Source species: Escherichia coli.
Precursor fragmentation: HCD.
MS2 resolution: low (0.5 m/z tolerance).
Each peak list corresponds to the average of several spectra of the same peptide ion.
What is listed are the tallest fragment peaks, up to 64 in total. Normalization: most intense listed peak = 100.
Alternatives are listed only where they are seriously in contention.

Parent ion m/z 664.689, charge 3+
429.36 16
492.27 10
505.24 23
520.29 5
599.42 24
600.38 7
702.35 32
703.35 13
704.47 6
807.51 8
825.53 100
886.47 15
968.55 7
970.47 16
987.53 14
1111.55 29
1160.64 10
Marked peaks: 429.36 -> y3+, 505.24 -> b5-H2O+, 599.42 -> y5+, 600.38 -> y5+ 13C, 702.35 -> b7-NH3+, 703.35 -> b7-NH3+ 13C, 807.51 -> y7-H2O+, 825.53 -> y7+, 886.47 -> b9-NH3+, 970.47 -> y8-H2O+, 987.53 -> b10-NH3+, 1160.64 -> y10+
Rank 1: QAADHPVIATYPEGLYL[Label:13C(6)]K
Assignment confidence: toss-up, 60%